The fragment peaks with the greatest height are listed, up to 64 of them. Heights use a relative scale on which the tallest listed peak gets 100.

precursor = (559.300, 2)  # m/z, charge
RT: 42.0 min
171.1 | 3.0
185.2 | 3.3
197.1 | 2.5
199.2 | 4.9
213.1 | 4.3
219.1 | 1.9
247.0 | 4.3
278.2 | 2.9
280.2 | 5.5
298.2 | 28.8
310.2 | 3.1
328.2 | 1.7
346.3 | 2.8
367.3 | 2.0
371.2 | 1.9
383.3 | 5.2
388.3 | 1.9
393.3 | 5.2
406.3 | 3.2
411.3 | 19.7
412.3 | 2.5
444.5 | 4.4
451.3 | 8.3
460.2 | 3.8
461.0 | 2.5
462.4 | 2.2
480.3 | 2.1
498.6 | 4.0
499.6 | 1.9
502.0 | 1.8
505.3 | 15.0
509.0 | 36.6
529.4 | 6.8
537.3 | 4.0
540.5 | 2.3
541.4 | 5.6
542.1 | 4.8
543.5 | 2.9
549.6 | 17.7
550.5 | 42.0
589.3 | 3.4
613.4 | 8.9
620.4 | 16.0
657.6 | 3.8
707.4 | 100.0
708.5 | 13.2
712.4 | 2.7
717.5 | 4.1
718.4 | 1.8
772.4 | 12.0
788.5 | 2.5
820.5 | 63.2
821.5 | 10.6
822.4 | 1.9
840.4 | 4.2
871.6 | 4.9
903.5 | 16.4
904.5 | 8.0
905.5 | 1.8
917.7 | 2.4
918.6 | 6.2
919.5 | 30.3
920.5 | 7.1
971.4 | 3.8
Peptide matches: {"TPVLSDVQMK": "confident"}
Modified residues: none
Calculated monoisotopic mass: 1116.5849 Da
From protein: Small ribosomal subunit protein bS6 (rpsF, Q8A5S5)
Observed mass: 1116.585 Da
Specificity: one end was not made by the enzyme
Order not fixed by the main ion series: M9-K10
Interpreted peaks: 278.2: y2, 406.3: y3, 505.3: y4, 620.4: y5, 707.4: y6, 820.5: y7, 919.5: y8, 460.2: y8++, 509.0: y9++, 199.2: b2, 298.2: b3, 411.3: b4, 613.4: b6, 712.4: b7, 840.4: b8, 451.3: y8-H2O++, 280.2: b3-H2O, 393.3: b4-H2O, 480.3: b5-H2O, 171.1: a2, 383.3: a4, 550.5: prec-H2O++, 412.3: b4 isotope, 708.5: y6 isotope, 821.5: y7 isotope, 920.5: y8 isotope

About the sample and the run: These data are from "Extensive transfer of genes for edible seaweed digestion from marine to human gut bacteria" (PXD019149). Origin (species): Bacteroides thetaiotaomicron. Conditions of this sample: strain: 3731. Protease used: trypsin. Precursors were fragmented using CID; instrument: LTQ Orbitrap Classic. Fragment masses are of low resolution, good to about 0.5 m/z.